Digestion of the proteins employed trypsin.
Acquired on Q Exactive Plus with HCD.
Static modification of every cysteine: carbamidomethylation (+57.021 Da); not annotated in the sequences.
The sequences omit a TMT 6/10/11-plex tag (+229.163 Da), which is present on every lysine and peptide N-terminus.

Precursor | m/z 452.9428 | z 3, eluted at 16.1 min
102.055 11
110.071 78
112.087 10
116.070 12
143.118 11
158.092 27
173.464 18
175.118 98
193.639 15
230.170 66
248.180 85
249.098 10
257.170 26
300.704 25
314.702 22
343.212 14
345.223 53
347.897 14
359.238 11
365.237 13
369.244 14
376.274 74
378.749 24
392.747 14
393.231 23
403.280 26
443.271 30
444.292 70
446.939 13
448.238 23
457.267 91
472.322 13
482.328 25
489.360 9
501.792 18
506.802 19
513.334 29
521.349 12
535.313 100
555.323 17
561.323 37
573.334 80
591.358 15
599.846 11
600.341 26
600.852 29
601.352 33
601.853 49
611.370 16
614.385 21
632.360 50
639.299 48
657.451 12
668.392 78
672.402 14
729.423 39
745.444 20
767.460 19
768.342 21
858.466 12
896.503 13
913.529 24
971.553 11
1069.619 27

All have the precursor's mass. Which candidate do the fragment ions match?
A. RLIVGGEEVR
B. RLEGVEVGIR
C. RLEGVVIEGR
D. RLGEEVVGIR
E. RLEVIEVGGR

The answer is B, RLEGVEVGIR.

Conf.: 0.99
Ion assignments: 102.055 is imm. E | 112.087 is imm. R-NH3 | 158.092 is y1-NH3 | 175.118 is y1 | 193.639 is b1 2+ | 230.170 is cleaved tag | 314.702 is b3 2+ | 343.212 is b4 2+ | 345.223 is y3 | 392.747 is b5 2+ | 444.292 is y4 | 446.939 is precursor-H2O 3+ | 457.267 is b6 2+ | 482.328 is b2-NH3 | 506.802 is b7 2+ | 535.313 is b8 2+ | 555.323 is y5-H2O | 573.334 is y5 | 611.370 is b3-NH3 | 668.392 is b4-NH3 | 672.402 is y6 | 729.423 is y7 | 767.460 is b5-NH3 | 858.466 is y8 | 896.503 is b6-NH3 | 913.529 is b6 | 971.553 is y9 | 1069.619 is b8